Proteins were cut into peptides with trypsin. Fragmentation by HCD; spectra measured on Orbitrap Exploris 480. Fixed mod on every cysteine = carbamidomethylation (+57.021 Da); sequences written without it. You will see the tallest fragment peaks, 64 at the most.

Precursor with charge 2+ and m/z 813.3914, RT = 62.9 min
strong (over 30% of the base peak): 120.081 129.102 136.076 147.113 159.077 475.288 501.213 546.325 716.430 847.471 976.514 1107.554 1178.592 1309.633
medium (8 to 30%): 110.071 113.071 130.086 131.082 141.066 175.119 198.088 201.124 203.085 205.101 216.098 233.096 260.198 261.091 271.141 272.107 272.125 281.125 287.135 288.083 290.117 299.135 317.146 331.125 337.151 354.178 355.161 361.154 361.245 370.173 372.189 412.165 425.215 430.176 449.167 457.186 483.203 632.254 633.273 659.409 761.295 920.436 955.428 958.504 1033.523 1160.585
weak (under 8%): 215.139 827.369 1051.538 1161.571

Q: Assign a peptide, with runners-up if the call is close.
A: GTGTMAMEMGIANTLK
Probability: 99%

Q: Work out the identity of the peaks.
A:
| m/z | ion |
|---|---|
| 129.102 | y1-H2O |
| 130.086 | y1-NH3 |
| 131.082 | a2 |
| 141.066 | b2-H2O |
| 147.113 | y1 |
| 159.077 | b2 |
| 198.088 | b3-H2O |
| 203.085 | internal MA |
| 205.101 | internal TM-CO |
| 215.139 | internal TL |
| 216.098 | b3 |
| 233.096 | internal TM |
| 260.198 | y2 |
| 261.091 | internal ME |
| 272.107 | internal GTM-H2O |
| 287.135 | internal ANT |
| 290.117 | internal GTM |
| 299.135 | b4-H2O |
| 317.146 | b4 |
| 361.154 | internal GTMA |
| 361.245 | y3 |
| 430.176 | b5-H2O |
| 475.288 | y4 |
| 501.213 | b6-H2O |
| 546.325 | y5 |
| 632.254 | b7-H2O |
| 659.409 | y6 |
| 716.430 | y7 |
| 761.295 | b8-H2O |
| 847.471 | y8 |
| 958.504 | y9-H2O |
| 976.514 | y9 |
| 1107.554 | y10 |
| 1160.585 | y11-H2O |
| 1161.571 | y11-NH3 |
| 1178.592 | y11 |
| 1309.633 | y12 |